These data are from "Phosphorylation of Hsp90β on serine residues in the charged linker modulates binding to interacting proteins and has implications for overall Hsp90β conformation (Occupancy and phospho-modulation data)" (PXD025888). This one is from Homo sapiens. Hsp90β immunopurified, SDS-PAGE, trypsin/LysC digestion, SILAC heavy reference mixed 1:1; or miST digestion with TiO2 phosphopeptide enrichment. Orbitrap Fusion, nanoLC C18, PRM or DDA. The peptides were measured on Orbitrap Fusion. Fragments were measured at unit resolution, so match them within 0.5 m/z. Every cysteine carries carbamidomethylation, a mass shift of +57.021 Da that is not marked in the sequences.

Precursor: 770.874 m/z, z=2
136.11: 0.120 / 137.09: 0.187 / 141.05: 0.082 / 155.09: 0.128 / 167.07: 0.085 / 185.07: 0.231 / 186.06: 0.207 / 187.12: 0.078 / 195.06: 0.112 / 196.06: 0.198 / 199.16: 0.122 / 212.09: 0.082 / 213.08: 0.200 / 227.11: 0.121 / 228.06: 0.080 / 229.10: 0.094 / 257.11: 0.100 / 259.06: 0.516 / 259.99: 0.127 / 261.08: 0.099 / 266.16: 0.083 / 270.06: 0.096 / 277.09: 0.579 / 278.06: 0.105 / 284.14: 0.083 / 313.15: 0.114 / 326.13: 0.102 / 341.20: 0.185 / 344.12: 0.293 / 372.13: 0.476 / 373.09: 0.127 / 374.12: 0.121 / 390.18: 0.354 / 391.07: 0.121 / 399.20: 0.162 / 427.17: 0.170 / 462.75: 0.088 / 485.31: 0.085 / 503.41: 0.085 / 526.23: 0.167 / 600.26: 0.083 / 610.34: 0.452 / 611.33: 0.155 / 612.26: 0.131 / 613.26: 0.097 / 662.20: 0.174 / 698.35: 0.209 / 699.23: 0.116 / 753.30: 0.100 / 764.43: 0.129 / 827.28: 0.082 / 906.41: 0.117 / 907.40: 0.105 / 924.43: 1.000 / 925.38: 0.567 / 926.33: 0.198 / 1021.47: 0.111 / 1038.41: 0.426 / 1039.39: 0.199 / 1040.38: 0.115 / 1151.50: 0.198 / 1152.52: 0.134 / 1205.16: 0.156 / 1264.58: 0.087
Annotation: 155.09 -> y1 +K[+8.0142] | 313.15 -> y3 +SA | 427.17 -> y4 +N | 526.23 -> y5 +V | 698.35 -> y7 +GD | 827.28 -> y8 +E | 924.43 -> y9 +P | 462.75 -> y9++ | 1038.41 -> y10 +N | 1151.50 -> y11 +L | 1264.58 -> y12 +I | 277.09 -> b2 +EM[+15.9949] | 390.18 -> b3 +I | 137.09 -> y1-H2O | 906.41 -> y9-H2O | 1021.47 -> y10-NH3 | 259.06 -> b2-H2O | 372.13 -> b3-H2O | 600.26 -> b5-NH3 | 373.09 -> b3-H2O M+1 | 391.07 -> b3 M+1 | 699.23 -> y7 M+1 | 925.38 -> y9 M+1 | 1039.39 -> y10 M+1 | 1152.52 -> y11 M+1
Proposed peptide: EM[+15.9949]ILNPEGDVNSAK[+8.0142] (prob. 99%)
Formula: C57[13C]6H105N15[15N]2O25S; Monoisotopic mass: 1539.7330 Da; Share of listed intensity explained: 54%; Cleavages seen: 10 of 13; Protein's organism: Homo sapiens; Neutral mass: 1539.733 Da